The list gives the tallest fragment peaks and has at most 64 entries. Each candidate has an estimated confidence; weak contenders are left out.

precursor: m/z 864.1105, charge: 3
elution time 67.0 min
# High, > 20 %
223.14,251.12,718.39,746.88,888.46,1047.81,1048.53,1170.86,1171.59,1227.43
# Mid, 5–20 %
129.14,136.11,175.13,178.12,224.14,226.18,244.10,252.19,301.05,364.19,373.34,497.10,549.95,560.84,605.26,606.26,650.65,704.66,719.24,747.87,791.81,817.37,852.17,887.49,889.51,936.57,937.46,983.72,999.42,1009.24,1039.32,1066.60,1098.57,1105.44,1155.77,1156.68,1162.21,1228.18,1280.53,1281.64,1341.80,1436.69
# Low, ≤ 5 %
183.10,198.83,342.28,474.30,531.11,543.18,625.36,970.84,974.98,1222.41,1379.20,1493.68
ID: HIMDQRPLEEGEGPIAVIMTPTR
Certainty: 99%
Modified residues: none; Molecular formula: C111H184N32O35S2; Precursor error: +2.1 ppm; Intensity explained: 60%; Bond coverage: 13 of 22; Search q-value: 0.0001; Measured neutral mass: 2589.310 Da; Order not shown by the fragments: Q5-E9, G11-G13, P14-I15, T20-T22
Peak annotations: 175.13 y1 | 474.30 y4 | 605.26 y5 | 718.39 y6 | 817.37 y7 | 888.46 y8 | 1098.57 y10 | 549.95 y10^2+ | 1341.80 y13 | 1047.81 y19^2+ | 1105.44 y20^2+ | 1170.86 y21^2+ | 1227.43 y22^2+ | 251.12 b2 | 497.10 b4 | 560.84 b9^2+ | 746.88 b13^2+ | 852.17 b15^2+ | 887.49 b16^2+ | 937.46 b17^2+ | 364.19 b3-18 | 223.14 a2 | 606.26 y5 isotope | 719.24 y6 isotope | 889.51 y8 isotope

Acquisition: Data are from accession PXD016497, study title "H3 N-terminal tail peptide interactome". The specimen is from Xenopus laevis. Recorded for this sample: material: egg extract; extract: biotinylated H3.3 N-terminal tail peptide pull-down, streptavidin beads. Cleaved with trypsin. Run on Orbitrap Fusion, fragmented with HCD. Fragments were measured at unit resolution, so match them within 0.5 m/z.